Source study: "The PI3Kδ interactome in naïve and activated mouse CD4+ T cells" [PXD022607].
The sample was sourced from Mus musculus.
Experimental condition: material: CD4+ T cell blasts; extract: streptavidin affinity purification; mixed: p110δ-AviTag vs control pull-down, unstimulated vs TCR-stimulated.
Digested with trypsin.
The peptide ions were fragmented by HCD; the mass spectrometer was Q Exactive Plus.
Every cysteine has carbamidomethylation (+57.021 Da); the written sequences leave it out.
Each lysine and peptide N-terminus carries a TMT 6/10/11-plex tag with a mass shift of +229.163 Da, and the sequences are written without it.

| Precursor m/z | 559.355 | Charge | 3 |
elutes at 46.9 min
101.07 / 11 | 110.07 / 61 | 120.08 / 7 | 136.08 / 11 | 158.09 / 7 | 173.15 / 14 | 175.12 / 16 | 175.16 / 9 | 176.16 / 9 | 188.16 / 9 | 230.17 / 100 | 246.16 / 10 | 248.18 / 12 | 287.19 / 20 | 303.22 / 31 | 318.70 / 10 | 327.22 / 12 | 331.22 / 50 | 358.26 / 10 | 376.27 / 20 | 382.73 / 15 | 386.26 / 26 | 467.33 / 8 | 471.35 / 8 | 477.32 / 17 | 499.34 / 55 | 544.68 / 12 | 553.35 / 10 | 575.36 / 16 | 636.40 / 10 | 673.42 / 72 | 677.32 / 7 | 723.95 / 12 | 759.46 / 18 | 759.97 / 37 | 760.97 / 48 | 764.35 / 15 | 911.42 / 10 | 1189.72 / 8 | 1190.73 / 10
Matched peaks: 376.27 is y1 +K; 477.32 is y2 +T; 467.33 is y4++ +KV; 575.36 is y6++ +SE; 673.42 is y8++ +PV; 331.22 is b1 +T; 358.26 is y1-H2O; 303.22 is a1; 499.34 is a3; 553.35 is precursor-H2O+++; 230.17 is tag ion
Candidate: TPVSEKVTK (99%)
PTMs: only the fixed ones
Formula: C67[13C]12H137N14[15N]3O21
Calculated monoisotopic mass: 1675.0489 Da
Protein match: Albumin (ALB, P02769)
Protein's organism: Bos taurus